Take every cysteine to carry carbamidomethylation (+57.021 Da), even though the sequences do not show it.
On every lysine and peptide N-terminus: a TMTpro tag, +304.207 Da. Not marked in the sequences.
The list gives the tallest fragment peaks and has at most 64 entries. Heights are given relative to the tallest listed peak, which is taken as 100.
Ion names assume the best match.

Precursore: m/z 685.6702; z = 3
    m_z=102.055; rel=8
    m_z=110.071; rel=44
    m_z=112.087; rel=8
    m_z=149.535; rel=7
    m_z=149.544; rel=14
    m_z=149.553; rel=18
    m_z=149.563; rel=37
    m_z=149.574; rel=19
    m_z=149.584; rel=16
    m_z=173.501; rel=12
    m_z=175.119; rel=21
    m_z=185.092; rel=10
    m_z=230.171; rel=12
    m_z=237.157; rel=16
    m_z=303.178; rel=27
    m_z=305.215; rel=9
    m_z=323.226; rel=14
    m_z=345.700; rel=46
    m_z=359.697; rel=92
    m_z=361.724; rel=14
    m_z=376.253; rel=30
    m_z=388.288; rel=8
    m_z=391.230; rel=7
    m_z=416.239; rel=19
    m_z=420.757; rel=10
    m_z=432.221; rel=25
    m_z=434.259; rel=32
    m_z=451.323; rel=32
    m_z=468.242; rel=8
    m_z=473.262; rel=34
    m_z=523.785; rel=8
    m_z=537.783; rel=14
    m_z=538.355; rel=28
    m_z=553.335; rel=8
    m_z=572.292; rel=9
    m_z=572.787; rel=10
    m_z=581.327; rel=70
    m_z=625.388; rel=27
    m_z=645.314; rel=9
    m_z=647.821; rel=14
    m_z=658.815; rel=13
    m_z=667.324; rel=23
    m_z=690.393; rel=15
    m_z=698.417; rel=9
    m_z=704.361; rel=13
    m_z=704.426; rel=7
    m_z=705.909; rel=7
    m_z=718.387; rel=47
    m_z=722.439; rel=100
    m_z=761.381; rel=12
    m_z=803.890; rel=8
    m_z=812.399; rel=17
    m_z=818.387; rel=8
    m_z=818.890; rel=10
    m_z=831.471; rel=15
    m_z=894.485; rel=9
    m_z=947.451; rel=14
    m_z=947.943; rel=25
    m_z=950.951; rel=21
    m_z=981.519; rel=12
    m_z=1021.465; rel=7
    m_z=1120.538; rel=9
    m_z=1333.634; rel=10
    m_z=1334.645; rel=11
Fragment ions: 303.178 (y2), 432.221 (y3), 175.119 (y1), 812.399 (b11²⁺), 647.821 (b8²⁺), 704.361 (b9²⁺), 761.381 (y6), 818.890 (y13²⁺ iso1), 305.215 (whole tag), 1120.538 (y9), 818.387 (y13²⁺), 102.055 (immonium E), 803.890 (b11-NH3²⁺), 112.087 (immonium R-NH3), 468.242 (b5²⁺), 1021.465 (y8)
Best match: DRTEEVMELTDEQR - 90%
Elemental formula: C77[13C]7H140N22[15N]2O33S; Error: -1.1 ppm; Share of listed intensity explained: 16%; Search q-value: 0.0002; Source protein: Ubiquitin carboxyl-terminal hydrolase 47 (Usp47, Q8BY87)
Probable co-eluting peptide: EFHLNESGDPSSK [z=3] - 451.323 (y1), 538.355 (y2), 581.327 (b2), 625.388 (y3), 718.387 (b3), 722.439 (y4), 831.471 (b4), 894.485 (y6), 981.519 (y7), 1333.634 (b9)

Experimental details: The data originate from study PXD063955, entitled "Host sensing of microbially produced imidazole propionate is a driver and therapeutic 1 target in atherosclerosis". The sample analysed here came from Mus musculus. The sample was digested using trypsin. Recorded with HCD fragmentation (instrument: Orbitrap Fusion).